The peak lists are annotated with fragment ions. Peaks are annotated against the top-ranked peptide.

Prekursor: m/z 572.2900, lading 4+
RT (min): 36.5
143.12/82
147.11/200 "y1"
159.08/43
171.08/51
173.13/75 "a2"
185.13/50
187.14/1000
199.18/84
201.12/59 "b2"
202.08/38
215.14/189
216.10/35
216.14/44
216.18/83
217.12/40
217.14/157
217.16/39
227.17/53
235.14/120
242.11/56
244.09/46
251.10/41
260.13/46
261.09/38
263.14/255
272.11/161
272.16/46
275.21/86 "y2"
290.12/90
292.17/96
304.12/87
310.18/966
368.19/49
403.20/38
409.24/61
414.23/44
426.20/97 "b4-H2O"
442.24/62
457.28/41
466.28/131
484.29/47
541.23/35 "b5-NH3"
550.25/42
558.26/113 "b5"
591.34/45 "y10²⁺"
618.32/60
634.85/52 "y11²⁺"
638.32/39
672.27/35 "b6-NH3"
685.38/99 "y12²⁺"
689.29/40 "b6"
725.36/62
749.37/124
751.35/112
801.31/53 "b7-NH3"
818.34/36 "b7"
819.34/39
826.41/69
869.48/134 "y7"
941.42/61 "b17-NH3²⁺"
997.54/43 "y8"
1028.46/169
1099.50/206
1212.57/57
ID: LSNENMEVTSALQSEQHIKK (prob. 0.99)
PTMs: none
Formula: C95H160N28O35S
Theoretical neutral mass: 2285.1322 Da
Share of listed intensity explained: 19%
Cleavages seen: 11 of 19
Source protein: Golgin A2 (GOLGA2, A0A3Q1LTM9)
Location: 592-611
Measured neutral mass: 2285.131 Da
Likely co-fragmented peptide: TLGTMIASDTSGDYRK/3 at m/z 572.61, with b2 215.14, b3 272.16, y3 466.28, y5 638.32, y6 725.36, y7 826.41, y10 1099.50

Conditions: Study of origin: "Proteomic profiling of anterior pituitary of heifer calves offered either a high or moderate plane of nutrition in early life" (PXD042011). The analysed material came from Bos taurus. Experimental condition: material: anterior pituitary; time: 21 weeks of age. Digestion: trypsin. Precursors were fragmented using HCD; instrument: Q Exactive HF.